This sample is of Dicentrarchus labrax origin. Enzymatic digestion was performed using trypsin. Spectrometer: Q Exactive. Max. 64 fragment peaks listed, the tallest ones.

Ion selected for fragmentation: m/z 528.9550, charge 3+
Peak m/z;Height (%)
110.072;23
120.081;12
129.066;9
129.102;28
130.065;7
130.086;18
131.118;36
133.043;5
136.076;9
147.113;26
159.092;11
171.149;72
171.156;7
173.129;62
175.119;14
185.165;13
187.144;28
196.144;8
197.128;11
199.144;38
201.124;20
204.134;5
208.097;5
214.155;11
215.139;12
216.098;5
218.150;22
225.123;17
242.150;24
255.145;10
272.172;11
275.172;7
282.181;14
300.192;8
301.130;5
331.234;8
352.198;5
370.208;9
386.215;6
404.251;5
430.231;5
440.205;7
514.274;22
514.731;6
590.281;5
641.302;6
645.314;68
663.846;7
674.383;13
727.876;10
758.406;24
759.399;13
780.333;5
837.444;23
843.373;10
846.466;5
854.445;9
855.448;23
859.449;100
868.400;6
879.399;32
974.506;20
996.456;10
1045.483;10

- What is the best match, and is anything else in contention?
  LQQIQHYTNQLAK (99%)

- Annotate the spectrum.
  Imm-H = 110.072, y1-H2O = 129.102, y1-NH3 = 130.086, Imm-Y = 136.076, y1 = 147.113, y2-NH3 = 201.124, a2 = 214.155, y2 = 218.150, b2-NH3 = 225.123, b2 = 242.150, y3 = 331.234, b3-H2O = 352.198, b3 = 370.208, y11-NH3(2+) = 663.846, y6 = 674.383, y12-NH3(2+) = 727.876, y7 = 837.444, y8 = 974.506

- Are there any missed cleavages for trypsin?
  Zero.

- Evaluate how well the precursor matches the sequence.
  Computed m/z 528.9546, giving +0.7 ppm error.